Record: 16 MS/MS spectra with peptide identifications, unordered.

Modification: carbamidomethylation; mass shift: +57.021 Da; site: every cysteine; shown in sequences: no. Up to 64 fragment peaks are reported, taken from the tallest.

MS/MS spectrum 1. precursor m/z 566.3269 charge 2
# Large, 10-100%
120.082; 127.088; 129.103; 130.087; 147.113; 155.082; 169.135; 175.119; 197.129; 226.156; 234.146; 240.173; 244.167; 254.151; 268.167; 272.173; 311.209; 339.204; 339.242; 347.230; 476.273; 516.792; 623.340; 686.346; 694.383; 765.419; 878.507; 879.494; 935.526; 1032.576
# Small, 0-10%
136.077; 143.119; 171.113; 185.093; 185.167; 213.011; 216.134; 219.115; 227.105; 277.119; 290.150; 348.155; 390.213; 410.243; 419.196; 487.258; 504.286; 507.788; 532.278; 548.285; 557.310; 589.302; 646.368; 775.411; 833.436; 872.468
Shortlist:
1. VPGIAAFELSK | 99%
Peak annotations: 765.42 y7, 935.53 y9, 516.79 y10^2+, 155.08 internal PG, 694.38 y6, 268.17 internal PGI, 120.08 F immonium, 878.51 y8, 129.10 y1-18, 234.15 y2, 169.14 a2, 623.34 y5, 197.13 b2, 147.11 y1, 347.23 y3, 1032.58 y10, 339.20 internal PGIA, 254.15 b3, 130.09 y1-17, 127.09 internal PG-28, 226.16 a3, 476.27 y4, 277.12 internal FE, 419.20 internal AAFE, 557.31 internal PGIAAF, 410.24 internal PGIAA, 143.12 internal GI-28, 348.16 internal AFE, 216.13 y2-18, 507.79 y10-18^2+, 171.11 internal GI, 219.12 internal AF, 290.15 internal AAF

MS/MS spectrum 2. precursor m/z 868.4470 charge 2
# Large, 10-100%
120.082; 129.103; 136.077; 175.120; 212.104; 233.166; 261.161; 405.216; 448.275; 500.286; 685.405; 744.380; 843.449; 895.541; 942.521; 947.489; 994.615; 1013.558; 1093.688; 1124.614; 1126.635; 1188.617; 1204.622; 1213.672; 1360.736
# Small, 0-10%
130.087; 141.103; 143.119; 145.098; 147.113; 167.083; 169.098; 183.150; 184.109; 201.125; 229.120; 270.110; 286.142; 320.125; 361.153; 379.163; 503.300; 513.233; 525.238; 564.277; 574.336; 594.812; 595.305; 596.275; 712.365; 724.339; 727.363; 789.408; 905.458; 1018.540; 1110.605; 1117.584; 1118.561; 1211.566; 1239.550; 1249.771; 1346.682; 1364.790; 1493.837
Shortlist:
1. LFEGTPEQM(+15.99)LASLQR | 90%
Peak annotations: 1124.61 y10-64, 120.08 F immonium, 1188.62 y10, 175.12 y1, 233.17 a2, 261.16 b2, 503.30 y4, 574.34 y5, 594.81 y10^2+, 1346.68 y12

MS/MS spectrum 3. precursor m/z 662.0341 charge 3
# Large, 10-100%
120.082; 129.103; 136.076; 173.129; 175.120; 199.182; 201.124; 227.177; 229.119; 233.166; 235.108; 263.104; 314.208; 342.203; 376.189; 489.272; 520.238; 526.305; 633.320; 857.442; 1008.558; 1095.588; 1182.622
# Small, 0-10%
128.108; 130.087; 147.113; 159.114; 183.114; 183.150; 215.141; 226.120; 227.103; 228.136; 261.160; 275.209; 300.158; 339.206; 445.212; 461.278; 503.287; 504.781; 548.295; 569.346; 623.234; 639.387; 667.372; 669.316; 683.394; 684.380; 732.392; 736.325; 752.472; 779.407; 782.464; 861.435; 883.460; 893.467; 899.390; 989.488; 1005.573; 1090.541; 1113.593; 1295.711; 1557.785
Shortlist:
1. TVLIDFISSPEVNFFKK | 99%
Peak annotations: 173.13 a2, 201.12 b2, 120.08 F immonium, 1182.62 y10, 1008.56 y8, 199.18 internal LI-28, 129.10 y1-18, 342.20 y5^2+, 376.19 internal IDF, 263.10 internal DF, 227.18 internal LI, 1095.59 y9, 233.17 internal FI-28, 314.21 b3, 235.11 internal DF-28, 489.27 internal LIDF, 229.12 internal ID, 147.11 y1, 504.78 y8^2+, 683.39 y5, 1295.71 y11, 130.09 y1-17, 782.46 y6, 183.11 b2-18, 227.10 internal PE, 261.16 internal FI, 779.41 y13^2+, 548.30 y9^2+, 1557.79 y13, 569.35 y4, 275.21 y2

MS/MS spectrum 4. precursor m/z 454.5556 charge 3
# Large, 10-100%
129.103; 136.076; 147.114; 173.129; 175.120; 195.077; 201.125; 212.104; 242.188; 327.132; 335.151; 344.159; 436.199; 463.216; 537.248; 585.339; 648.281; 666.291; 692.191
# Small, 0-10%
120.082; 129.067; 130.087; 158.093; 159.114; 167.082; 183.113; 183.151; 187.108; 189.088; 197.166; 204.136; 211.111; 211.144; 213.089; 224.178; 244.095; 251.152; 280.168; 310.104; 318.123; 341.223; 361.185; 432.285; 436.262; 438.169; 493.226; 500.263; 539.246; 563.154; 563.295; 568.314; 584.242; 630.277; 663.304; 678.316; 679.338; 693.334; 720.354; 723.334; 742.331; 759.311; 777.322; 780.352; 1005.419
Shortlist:
1. KLPNDQETTCR | 99%
Peak annotations: 537.25 y4, 436.20 y3, 175.12 y1, 666.29 y5, 327.13 internal PND, 335.15 y2, 648.28 y5-18, 242.19 b2, 318.12 y2-17, 568.31 b5, 777.32 y6-17, 158.09 y1-17, 436.26 b4-17, 224.18 b2-18, 679.34 b6-17, 1005.42 y8-18

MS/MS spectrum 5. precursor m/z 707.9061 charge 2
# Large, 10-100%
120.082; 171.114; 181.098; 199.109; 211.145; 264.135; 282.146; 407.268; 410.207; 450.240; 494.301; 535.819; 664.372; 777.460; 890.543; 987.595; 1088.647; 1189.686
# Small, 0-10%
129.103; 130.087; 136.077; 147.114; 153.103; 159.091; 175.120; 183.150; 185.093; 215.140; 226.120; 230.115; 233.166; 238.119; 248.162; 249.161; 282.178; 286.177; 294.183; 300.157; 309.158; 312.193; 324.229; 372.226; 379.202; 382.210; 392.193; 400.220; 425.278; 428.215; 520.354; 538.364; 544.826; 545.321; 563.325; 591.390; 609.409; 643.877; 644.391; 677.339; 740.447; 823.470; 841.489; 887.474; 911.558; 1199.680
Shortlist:
1. GAPTTPLITIAMTK | 99%
Peak annotations: 987.60 y9, 282.15 internal PTT-18, 181.10 internal PT-18, 199.11 internal PT, 535.82 y10-18^2+, 1088.65 y10, 664.37 y6, 171.11 internal PT-28, 777.46 y7, 494.30 y9^2+, 450.24 y4, 1189.69 y11, 410.21 b5-18, 211.15 internal PL, 890.54 y8, 300.16 internal PTT, 129.10 y1-18, 147.11 y1, 183.15 internal PL-28, 425.28 internal TPLI, 248.16 y2, 324.23 internal PLI, 563.33 y5, 643.88 y12^2+, 294.18 internal TPL-18, 130.09 y1-17, 379.20 y3, 544.83 y10^2+, 428.22 b5, 312.19 internal TPL, 400.22 a5, 226.12 b3, 215.14 internal IT, 286.18 internal TIA, 538.36 internal PLITI, 309.16 b4-18

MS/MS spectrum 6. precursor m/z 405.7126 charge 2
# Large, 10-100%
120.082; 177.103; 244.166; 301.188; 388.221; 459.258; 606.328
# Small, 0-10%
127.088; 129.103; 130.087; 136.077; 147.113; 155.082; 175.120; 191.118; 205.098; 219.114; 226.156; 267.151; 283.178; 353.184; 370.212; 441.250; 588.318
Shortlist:
1. GFFASGPK | 99%
Peak annotations: 120.08 F immonium, 177.10 a2, 606.33 y6, 459.26 y5, 388.22 y4, 244.17 y2, 301.19 y3, 205.10 b2, 129.10 y1-18, 226.16 y2-18, 147.11 y1, 191.12 internal FA-28, 130.09 y1-17, 219.11 internal FA, 370.21 y4-18, 441.25 y5-18, 588.32 y6-18, 155.08 internal GP, 127.09 internal GP-28, 283.18 y3-18

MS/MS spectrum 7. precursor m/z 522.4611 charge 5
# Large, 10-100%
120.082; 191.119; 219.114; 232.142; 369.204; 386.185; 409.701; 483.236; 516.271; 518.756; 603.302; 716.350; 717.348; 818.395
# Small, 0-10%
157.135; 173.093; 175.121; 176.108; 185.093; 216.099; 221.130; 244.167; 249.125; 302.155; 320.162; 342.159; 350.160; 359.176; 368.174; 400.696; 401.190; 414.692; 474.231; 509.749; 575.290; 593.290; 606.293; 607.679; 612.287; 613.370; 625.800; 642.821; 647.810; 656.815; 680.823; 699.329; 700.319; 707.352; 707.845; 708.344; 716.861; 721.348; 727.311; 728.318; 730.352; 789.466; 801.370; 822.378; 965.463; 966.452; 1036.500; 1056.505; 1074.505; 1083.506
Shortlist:
1. FTHPEDKEVATGFIAFTNSFHGR | 99%
Peak annotations: 120.08 F immonium, 818.40 y7, 717.35 y6, 409.70 y7^2+, 518.76 y9^2+, 483.24 b4, 191.12 internal AF-28, 603.30 y5, 386.19 b3, 516.27 y4, 369.20 y3, 232.14 y2, 219.11 internal AF, 359.18 y6^2+, 221.13 a2, 401.19 y7-17^2+, 342.16 internal FHG, 647.81 b12-18^2+, 721.35 b13-18^2+, 368.17 b3-18, 509.75 y9-18^2+, 249.13 b2, 730.35 b13^2+, 656.82 b12^2+, 801.37 y7-17, 474.23 y8-18^2+, 400.70 y7-18^2+, 700.32 y6-17, 175.12 y1, 965.46 y8, 302.16 y5^2+, 727.31 b6, 575.29 y10^2+, 699.33 y6-18, 1083.51 b9, 1036.50 y9, 173.09 internal AT, 612.29 b5, 216.10 internal TN, 320.16 internal AFT

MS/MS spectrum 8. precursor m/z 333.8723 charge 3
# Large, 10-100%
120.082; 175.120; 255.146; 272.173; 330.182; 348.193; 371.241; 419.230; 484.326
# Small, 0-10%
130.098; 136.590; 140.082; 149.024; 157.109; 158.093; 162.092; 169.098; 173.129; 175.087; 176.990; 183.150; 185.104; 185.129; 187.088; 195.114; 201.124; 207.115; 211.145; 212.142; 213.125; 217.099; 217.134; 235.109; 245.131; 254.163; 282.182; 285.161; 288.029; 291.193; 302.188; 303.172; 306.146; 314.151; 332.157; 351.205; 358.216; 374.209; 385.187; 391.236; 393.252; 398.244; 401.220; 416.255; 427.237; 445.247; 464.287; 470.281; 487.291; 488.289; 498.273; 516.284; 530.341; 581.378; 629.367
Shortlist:
1. FSLAPLVPR | 99%
Peak annotations: 272.17 y2, 175.12 y1, 371.24 y3, 120.08 F immonium, 330.18 b3-18, 419.23 b4, 484.33 y4, 255.15 y2-17, 348.19 b3, 183.15 internal PL-28, 235.11 b2, 158.09 y1-17, 211.15 internal PL, 488.29 a5, 173.13 internal SL-28, 516.28 b5, 136.59 y2^2+, 581.38 y5, 201.12 internal SL, 254.16 y2-18, 391.24 a4, 217.10 b2-18, 169.10 internal AP, 291.19 y5^2+, 207.12 a2, 498.27 b5-18, 282.18 internal LAP, 629.37 b6, 157.11 y1-18, 401.22 b4-18, 185.13 internal LA

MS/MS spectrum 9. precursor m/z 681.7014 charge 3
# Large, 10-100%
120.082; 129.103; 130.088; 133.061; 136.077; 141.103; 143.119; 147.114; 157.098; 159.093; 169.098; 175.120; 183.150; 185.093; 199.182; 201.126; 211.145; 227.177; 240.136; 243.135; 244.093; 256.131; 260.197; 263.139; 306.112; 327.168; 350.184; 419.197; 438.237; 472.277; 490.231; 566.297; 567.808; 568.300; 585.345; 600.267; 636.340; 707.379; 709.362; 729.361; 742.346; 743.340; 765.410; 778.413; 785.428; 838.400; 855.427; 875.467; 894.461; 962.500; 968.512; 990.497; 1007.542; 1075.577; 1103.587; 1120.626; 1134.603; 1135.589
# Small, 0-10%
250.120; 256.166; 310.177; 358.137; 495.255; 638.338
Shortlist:
1. AALEQNDILISPAAPSAAYK | 99%
Peak annotations: 636.34 y6, 875.47 y9, 129.10 y1-18, 962.50 y10, 707.38 y7, 438.24 y9^2+, 778.41 y8, 147.11 y1, 855.43 b8, 327.17 internal SPAA, 742.35 b7, 136.08 Y immonium, 256.13 internal SPA, 169.10 internal PA, 968.51 b9, 130.09 y1-17, 199.18 internal IL-28, 240.14 internal PAA, 141.10 internal PA-28, 838.40 b8-17, 201.13 internal IS, 227.18 internal IL, 185.09 internal SP, 243.14 internal LE, 1075.58 y11, 894.46 y17^2+, 157.10 internal SP-28, 490.23 internal PSAAY, 495.26 b5-18, 256.17 b3, 310.18 y2, 358.14 internal QND

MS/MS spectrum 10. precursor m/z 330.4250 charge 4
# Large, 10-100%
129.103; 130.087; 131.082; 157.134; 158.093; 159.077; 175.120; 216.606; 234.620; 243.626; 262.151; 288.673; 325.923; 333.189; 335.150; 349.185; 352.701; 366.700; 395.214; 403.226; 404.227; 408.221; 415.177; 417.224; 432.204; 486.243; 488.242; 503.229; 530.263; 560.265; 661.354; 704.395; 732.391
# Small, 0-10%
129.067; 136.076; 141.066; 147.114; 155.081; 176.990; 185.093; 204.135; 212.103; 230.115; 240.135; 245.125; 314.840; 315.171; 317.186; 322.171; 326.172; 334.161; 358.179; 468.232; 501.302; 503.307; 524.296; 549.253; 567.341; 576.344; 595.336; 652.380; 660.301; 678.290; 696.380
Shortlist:
1. HGRPGVGATHSSR | 99%
Peak annotations: 349.19 y3, 175.12 y1, 366.70 b8^2+, 408.22 b9-18^2+, 243.63 y4^2+, 486.24 y4, 262.15 y2, 417.22 b9^2+, 158.09 y1-17, 325.92 precursor-18^4+, 732.39 b8, 234.62 y4-18^2+, 661.35 b7, 704.40 a8, 488.24 b5-17, 230.12 internal GAT, 358.18 y7^2+, 212.10 internal GAT-18, 245.13 y2-17, 468.23 y4-18, 326.17 precursor-17^4+, 322.17 b7-18^2+, 334.16 b3-17

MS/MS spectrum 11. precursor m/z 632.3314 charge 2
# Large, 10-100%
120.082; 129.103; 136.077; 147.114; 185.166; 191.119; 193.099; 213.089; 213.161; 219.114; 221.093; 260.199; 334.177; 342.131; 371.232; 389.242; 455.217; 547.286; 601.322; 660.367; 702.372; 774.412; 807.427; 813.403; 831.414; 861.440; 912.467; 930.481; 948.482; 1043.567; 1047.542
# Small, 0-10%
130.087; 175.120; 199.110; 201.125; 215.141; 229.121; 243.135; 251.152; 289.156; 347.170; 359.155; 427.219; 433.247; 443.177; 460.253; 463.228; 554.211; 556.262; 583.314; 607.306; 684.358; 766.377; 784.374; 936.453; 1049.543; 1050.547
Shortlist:
1. GYIVETPDELK | 99%
Peak annotations: 193.10 a2, 930.48 y8, 601.32 y5, 831.41 y7, 221.09 b2, 702.37 y6, 185.17 internal IV-28, 334.18 b3, 136.08 Y immonium, 342.13 internal PDE, 213.16 internal IV, 813.40 y7-18, 1043.57 y9, 455.22 internal PDEL, 260.20 y2, 912.47 y8-18, 147.11 y1, 213.09 internal PD, 389.24 y3, 129.10 y1-18, 371.23 y3-18, 229.12 internal VE, 684.36 y6-18, 443.18 internal ETPD, 201.13 internal VE-28, 130.09 y1-17, 433.25 b4, 243.14 internal EL, 583.31 y5-18, 199.11 internal TP, 215.14 internal EL-28, 427.22 internal VETP

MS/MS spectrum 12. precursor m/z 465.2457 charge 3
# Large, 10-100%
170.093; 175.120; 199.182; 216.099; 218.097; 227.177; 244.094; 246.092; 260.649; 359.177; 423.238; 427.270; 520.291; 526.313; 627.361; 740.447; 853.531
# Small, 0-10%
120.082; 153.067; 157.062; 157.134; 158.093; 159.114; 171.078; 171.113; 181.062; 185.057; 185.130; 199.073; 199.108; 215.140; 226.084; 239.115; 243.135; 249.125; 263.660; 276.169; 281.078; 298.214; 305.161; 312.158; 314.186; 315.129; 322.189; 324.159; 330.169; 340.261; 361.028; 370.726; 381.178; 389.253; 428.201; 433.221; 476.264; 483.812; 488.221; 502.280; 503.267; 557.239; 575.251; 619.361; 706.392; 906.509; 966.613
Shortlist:
1. NMIESLSVPTFR | 99%
Peak annotations: 520.29 y4, 260.65 y4^2+, 423.24 y3, 175.12 y1, 359.18 b3, 246.09 b2, 218.10 a2, 503.27 y4-17, 120.08 F immonium, 706.39 y6, 502.28 y4-18, 322.19 y2, 305.16 y2-17, 619.36 y5, 312.16 internal IES-18, 488.22 b4, 243.14 internal IE, 158.09 y1-17, 575.25 b5, 215.14 internal IE-28, 171.11 internal PT-28, 557.24 b5-18, 906.51 y8, 330.17 internal IES, 199.11 internal PT, 249.13 internal TF

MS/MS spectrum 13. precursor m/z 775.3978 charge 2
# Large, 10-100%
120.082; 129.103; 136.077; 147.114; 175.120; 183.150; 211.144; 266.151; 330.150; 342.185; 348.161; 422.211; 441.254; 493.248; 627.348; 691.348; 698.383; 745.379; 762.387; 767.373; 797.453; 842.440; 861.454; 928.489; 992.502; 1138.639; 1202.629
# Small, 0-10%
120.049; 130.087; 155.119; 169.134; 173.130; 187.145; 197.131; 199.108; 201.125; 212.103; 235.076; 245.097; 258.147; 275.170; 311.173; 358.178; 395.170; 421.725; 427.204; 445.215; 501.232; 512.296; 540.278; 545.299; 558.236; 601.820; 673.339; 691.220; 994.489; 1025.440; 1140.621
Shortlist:
1. ISM(+15.99)PIMVAPTAM(+15.99)QK | 99%
Peak annotations: 691.35 y6, 1202.63 y11, 762.39 y7, 992.50 y9, 1138.64 y11-64, 627.35 y6-64, 183.15 internal PI-28, 330.15 b3-18, 861.45 y8, 211.14 internal PI, 342.19 internal PIM, 129.10 y1-18, 348.16 b3, 797.45 y8-64, 147.11 y1, 493.25 y4, 422.21 y3, 441.25 internal PIMV, 201.13 b2, 427.20 b4-18, 512.30 internal PIMVA, 445.22 b4, 258.15 y2-17, 673.34 y6-18, 199.11 internal PT, 601.82 y11^2+, 173.13 a2, 235.08 internal SM(+15.99), 245.10 internal M(+15.99)P, 130.09 y1-17, 275.17 y2

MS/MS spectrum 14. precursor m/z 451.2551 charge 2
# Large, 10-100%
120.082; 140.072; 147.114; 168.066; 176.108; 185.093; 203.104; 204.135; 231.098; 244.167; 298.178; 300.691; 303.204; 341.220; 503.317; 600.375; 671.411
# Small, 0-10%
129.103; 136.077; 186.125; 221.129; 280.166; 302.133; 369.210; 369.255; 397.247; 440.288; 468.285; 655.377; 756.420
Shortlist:
1. TEAPSLVGK | 99%
Peak annotations: 203.10 a2, 231.10 b2, 671.41 y7, 600.38 y6, 303.20 y3, 185.09 internal PS, 503.32 y5, 204.14 y2, 300.69 y6^2+, 298.18 internal PSL, 147.11 y1, 397.25 internal PSLV, 280.17 internal PSL-18, 129.10 y1-18, 186.13 y2-18, 302.13 b3

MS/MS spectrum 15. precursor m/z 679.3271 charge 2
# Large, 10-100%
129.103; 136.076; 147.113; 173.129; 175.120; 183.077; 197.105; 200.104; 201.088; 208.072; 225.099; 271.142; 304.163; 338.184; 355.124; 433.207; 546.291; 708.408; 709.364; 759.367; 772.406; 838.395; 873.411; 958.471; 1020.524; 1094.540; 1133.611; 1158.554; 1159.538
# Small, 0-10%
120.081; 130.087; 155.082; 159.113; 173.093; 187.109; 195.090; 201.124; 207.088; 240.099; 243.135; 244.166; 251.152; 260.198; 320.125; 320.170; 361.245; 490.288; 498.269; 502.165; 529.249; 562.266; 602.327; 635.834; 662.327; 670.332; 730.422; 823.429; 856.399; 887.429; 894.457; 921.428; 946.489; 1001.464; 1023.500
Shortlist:
1. AQAEADPLGNM(+15.99)PK | 99%
Peak annotations: 772.41 y7, 200.10 b2, 338.18 y6^2+, 129.10 y1-18, 708.41 y7-64, 183.08 b2-17, 147.11 y1, 271.14 b3, 1158.55 y11, 958.47 y9, 562.27 y5, 244.17 y2, 887.43 y8, 130.09 y1-17, 823.43 y8-64, 529.25 internal PLGNM(+15.99), 670.33 precursor-18^2+, 498.27 y5-64

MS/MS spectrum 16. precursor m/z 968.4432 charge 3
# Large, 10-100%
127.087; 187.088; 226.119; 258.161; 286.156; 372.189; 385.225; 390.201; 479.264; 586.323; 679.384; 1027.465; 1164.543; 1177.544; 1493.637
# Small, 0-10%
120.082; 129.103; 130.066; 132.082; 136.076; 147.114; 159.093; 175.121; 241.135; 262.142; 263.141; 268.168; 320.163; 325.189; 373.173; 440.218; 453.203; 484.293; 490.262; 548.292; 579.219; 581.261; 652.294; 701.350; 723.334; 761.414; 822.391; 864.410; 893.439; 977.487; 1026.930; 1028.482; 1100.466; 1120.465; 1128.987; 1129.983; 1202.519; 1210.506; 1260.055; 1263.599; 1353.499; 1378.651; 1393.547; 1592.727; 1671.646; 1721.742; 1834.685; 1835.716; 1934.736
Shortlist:
1. VWVVYGFNGCEVDDVHYYDPVQDK | 99%
Peak annotations: 286.16 b2, 586.32 y5, 385.23 b3, 258.16 a2, 1164.54 y9, 1027.47 y8, 390.20 y3, 187.09 y3-17^2+, 1493.64 y12, 372.19 y3-18, 701.35 y6, 159.09 W immonium, 373.17 y3-17, 440.22 internal DPVQ, 864.41 y7, 1263.60 y10, 120.08 F immonium, 1210.51 y20^2+, 136.08 Y immonium, 1128.99 y19^2+, 262.14 y2, 484.29 b4, 325.19 internal PVQ, 1026.93 y17^2+, 1378.65 y11, 1592.73 y13, 263.14 internal VY, 320.16 internal VYG, 579.22 internal HYYD, 1100.47 y18^2+, 147.11 y1, 1120.47 y19-17^2+, 548.29 internal WVVY, 129.10 y1-18, 1260.06 y21^2+, 1721.74 y14

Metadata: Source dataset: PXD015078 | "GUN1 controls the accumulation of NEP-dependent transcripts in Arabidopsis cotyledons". The sample under study is from Arabidopsis thaliana. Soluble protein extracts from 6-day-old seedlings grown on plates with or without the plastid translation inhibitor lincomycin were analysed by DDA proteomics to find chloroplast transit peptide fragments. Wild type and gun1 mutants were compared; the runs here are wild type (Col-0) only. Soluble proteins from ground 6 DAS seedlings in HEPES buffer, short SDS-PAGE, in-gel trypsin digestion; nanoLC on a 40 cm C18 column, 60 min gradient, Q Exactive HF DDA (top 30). The protease used was trypsin.